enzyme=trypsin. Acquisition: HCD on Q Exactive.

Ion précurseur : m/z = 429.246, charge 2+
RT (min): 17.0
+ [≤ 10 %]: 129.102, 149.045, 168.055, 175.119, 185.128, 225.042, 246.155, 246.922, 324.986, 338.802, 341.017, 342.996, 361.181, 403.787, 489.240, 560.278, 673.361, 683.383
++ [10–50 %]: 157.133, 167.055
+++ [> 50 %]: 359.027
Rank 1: ALLAQDAR, 0.99
Modified residues: none; Elemental formula: C36H64N12O12; Monoisotopic mass: 856.4767 Da; Share of listed intensity explained: 24%; Bond coverage: 6 of 7
Explained peaks: {"a2": 157.13, "y1": 175.12, "b2": 185.13, "y2": 246.16, "y3": 361.18, "y4": 489.24, "y5": 560.28, "y6": 673.36}